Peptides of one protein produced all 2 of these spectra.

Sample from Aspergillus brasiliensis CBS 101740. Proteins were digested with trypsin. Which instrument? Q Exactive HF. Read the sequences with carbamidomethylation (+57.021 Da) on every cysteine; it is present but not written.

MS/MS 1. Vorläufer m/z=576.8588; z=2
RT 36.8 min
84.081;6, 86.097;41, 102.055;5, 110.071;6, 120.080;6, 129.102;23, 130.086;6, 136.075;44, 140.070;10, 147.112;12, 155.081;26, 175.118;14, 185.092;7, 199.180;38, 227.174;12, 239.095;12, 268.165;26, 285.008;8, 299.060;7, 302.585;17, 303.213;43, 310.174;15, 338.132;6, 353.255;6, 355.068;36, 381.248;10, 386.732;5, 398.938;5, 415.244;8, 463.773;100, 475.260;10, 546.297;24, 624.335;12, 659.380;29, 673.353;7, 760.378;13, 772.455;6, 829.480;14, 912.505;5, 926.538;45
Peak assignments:
* 175.118 = y1 +R
* 303.213 = y2 +K
* 475.260 = y4 +GD
* 546.297 = y5 +A
* 659.380 = y6 +L
* 386.732 = y7^2 +I
* 829.480 = y8 +G
* 415.244 = y8^2
* 926.538 = y9 +P
* 463.773 = y9^2
* 227.174 = b2 +IL
* 381.248 = b4 +PG
* 199.180 = a2
* 353.255 = a4
* 155.081 = int. PG
* 268.165 = int. LPG
* 84.081 = imm(K-NH3)
* 86.097 = imm(L/I)
Peptide call: ILPGILAGDKR
Confidence: confident

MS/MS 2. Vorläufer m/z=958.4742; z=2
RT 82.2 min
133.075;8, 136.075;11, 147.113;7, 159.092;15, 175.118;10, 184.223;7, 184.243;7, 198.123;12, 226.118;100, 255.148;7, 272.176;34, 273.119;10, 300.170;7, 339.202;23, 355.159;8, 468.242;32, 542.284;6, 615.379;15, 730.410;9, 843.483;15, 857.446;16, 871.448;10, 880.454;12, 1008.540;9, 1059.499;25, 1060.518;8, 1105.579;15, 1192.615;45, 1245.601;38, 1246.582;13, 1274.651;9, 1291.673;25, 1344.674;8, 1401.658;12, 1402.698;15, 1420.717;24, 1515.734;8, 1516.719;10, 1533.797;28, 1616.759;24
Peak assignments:
* 175.118 = y1 +R
* 1245.601 = y10
* 1344.674 = y11 +V
* 1401.658 = y12 +G
* 1515.734 = y13 +N
* 1616.759 = y14 +T
* 300.170 = b2 +WI
* 857.446 = b7
* 1059.499 = b9 +SD
* 272.176 = a2
* 273.119 = int. TNG
* 136.075 = imm(Y)
* 159.092 = imm(W)
Peptide call: WITNGVWSDYFTTAVR
Confidence: confident

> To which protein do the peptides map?
Cytochrome b5 heme-binding domain-containing protein (ASPBRDRAFT_126574, A0A1L9UHI3).

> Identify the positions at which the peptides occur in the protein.
ILPGILAGDKR (258-268), WITNGVWSDYFTTAVR (306-321).

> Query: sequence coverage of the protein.
That is 27 of 545 residues, so 5%.